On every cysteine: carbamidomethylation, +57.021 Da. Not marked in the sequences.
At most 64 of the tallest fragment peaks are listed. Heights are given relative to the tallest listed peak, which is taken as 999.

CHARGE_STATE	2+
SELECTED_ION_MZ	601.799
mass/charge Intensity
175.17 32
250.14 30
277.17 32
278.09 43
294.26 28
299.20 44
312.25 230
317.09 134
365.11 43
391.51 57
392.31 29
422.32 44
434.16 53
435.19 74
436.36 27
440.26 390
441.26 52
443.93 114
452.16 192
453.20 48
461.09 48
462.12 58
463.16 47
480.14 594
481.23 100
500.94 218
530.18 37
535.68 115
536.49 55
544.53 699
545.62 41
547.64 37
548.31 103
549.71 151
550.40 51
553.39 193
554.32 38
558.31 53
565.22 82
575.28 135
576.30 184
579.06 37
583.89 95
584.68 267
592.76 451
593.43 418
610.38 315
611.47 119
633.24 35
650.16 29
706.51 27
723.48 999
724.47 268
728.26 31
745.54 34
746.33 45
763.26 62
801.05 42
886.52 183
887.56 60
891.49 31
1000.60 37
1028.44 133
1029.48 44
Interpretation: DSNYIGLQHR (confidence 0.99)
Modified residues: none
Order not fixed by the main ion series: none
Annotation: 723.48 -> y6; 544.53 -> y9++; 480.14 -> b4; 592.76 -> precursor-H2O++; 440.26 -> y3; 610.38 -> y5; 724.47 -> y6 isotope; 312.25 -> y2; 500.94 -> y8++; 553.39 -> y4; 452.16 -> a4; 576.30 -> b5-NH3; 886.52 -> y7; 575.28 -> b5-H2O; 317.09 -> b3; 1028.44 -> b9; 611.47 -> y5 isotope; 443.93 -> y7++; 481.23 -> b4 isotope; 763.26 -> b7; 887.56 -> y7 isotope; 462.12 -> b4-H2O; 441.26 -> y3 isotope; 746.33 -> b7-NH3; 1029.48 -> b9 isotope; 422.32 -> y3-H2O; 299.20 -> b3-H2O; 554.32 -> y4 isotope; 1000.60 -> y8; 633.24 -> b6-NH3; 891.49 -> b8; 650.16 -> b6; 294.26 -> y2-H2O; 706.51 -> y6-NH3

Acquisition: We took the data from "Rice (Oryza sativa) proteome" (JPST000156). Organism: Oryza sativa. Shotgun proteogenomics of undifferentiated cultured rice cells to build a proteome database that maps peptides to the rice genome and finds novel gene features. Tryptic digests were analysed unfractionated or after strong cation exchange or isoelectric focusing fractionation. Sample details: material: undifferentiated cultured cells; extract: tryptic digest. enzyme=trypsin. Spectra from LTQ Orbitrap. Fragment m/z values are accurate only to about 0.5.